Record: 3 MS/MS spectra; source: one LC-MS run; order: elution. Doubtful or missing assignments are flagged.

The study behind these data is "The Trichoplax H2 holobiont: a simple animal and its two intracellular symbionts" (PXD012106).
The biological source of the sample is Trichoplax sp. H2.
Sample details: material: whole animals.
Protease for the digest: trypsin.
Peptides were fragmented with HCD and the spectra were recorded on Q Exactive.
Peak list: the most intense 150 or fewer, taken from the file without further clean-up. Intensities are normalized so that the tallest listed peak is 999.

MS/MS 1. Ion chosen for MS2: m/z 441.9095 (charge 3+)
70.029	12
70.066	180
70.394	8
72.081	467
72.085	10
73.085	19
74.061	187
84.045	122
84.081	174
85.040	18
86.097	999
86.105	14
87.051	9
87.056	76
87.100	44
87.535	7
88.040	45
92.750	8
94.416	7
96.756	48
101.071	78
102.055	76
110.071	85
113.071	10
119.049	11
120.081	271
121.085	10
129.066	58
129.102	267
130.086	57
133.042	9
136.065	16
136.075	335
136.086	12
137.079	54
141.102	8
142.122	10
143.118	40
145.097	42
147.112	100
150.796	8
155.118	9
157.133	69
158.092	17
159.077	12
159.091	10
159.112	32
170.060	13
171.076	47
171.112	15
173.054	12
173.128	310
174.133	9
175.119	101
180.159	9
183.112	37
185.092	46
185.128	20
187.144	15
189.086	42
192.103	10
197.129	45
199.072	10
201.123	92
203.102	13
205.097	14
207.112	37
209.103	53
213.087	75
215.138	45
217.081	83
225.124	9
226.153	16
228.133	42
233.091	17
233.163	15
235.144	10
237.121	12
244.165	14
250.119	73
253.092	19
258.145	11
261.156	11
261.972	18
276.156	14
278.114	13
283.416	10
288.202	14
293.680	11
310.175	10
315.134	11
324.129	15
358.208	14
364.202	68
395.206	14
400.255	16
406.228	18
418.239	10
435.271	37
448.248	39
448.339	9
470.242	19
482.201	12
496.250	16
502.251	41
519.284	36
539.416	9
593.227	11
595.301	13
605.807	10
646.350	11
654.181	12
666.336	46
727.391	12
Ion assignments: 70.066 imm(P); 74.061 y1^2; 84.045 imm(E-H2O); 84.081 imm(K-NH3); 86.097 imm(L/I); 88.040 imm(D); 102.055 imm(E); 129.102 y1-H2O; 130.086 y1-NH3; 147.112 y1; 173.128 a2; 174.133 a2 isotope; 183.112 b2-H2O; 201.123 b2; 203.102 y3^2; 258.145 y2-H2O; 276.156 y2; 364.202 y6^2; 470.242 y8^2; 502.251 y4; 727.391 y6
Likeliest peptide: SLLAPDPKPEEK
Match probability: 99%

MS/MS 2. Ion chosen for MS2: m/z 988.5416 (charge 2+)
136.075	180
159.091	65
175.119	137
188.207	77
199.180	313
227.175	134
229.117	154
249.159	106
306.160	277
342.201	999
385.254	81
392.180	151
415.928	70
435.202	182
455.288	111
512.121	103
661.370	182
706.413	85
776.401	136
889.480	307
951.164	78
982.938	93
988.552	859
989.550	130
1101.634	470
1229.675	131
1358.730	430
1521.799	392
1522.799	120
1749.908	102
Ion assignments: 136.075 imm(Y); 175.119 y1; 199.180 a2; 227.175 b2; 229.117 int(ID); 306.160 y2; 342.201 b3; 392.180 int(DLY); 435.202 y3; 455.288 b4; 661.370 y5; 776.401 y6; 889.480 y7; 1101.634 y9; 1358.730 y11; 1521.799 y12; 1522.799 y12 isotope; 1749.908 y14
Likeliest peptide: LIDLYEQIVIDLIEMR
Match probability: 99%

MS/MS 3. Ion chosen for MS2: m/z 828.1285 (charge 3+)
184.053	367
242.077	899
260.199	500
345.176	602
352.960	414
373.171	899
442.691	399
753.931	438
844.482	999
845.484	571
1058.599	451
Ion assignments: 242.077 b3-H2O; 260.199 y2; 345.176 a4; 373.171 b4; 844.482 y7; 845.484 y7 isotope; 1058.599 y9
Likeliest peptide: DSGIVILAAIDDIQTLLDDQIIK
Match probability: 60%